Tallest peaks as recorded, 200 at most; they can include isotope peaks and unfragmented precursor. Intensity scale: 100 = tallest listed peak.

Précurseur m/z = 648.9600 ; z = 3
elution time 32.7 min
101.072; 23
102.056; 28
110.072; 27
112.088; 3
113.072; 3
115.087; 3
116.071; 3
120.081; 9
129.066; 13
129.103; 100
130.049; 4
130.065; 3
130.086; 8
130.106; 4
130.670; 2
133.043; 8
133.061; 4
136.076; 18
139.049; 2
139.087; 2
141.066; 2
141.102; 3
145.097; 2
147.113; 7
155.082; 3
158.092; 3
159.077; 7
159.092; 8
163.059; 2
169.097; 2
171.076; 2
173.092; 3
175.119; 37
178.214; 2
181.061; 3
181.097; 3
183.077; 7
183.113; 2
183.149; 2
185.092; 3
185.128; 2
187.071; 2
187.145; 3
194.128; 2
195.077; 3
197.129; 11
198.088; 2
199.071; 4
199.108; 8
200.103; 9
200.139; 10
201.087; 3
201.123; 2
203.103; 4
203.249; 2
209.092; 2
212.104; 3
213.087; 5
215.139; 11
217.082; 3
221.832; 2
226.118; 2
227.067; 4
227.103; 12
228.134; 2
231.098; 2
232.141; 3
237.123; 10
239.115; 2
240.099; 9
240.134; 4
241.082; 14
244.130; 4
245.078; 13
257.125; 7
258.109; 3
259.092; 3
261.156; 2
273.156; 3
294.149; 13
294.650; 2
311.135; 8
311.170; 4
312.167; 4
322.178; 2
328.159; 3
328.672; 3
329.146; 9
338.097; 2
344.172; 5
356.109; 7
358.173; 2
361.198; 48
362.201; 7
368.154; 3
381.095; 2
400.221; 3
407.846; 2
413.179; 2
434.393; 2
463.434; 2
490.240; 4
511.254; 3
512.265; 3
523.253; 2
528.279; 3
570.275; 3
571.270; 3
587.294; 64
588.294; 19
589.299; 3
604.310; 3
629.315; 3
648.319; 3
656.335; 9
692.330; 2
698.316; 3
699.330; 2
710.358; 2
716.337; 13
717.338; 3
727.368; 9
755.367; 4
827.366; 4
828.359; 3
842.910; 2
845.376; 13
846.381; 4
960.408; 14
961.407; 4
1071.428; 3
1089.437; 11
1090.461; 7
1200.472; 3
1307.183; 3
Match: AKAEQQAQEDEEPEWR selected as M+1
Assignment confidence: likely, 65%
Other candidates: AKAEQQAQ(deam)EDEEPEWR - unlikely, 20%
Deamidation and a 13C precursor both add about 1 Da.
From protein: RalA-binding protein 1 (RALBP1, Q15311)
Protein positions: 599-614
Assignments for the first candidate: 175.119 y1+, 361.198 y2+, 490.240 y3+, 587.294 y4+, 294.149 y4++, 716.337 y5+, 845.376 y6+, 960.408 y7+, 1089.437 y8+, 200.139 b2+, 400.221 b4+, 528.279 b5+, 656.335 b6+, 328.672 b6++, 727.368 b7+, 158.092 y1-NH3+, 344.172 y2-NH3+, 827.366 y6-H2O+, 828.359 y6-NH3+, 1071.428 y8-H2O+, 1200.472 y9-NH3+, 183.113 b2-NH3+, 511.254 b5-NH3+, 311.135 AEQ-H2O internal, 328.159 QQA internal, 329.146 AEQ internal, 413.179 PEW internal, 101.072 imm. Q, 102.056 imm. E, 112.088 imm. R-NH3, 159.092 imm. W, 294.650 y4++ isotope, 362.201 y2+ isotope, 588.294 y4+ isotope, 589.299 y4+ 2nd isotope, 717.338 y5+ isotope, 846.381 y6+ isotope, 961.407 y7+ isotope

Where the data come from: Sample species: Homo sapiens. Sample conditions: material: peripheral blood mononuclear cells; treatment: inflammatory stimulation; extract: cytoplasmic protein fraction; method: Q Exactive, shotgun LC-MS/MS. Digestion of the proteins employed trypsin. Precursor fragmentation: HCD.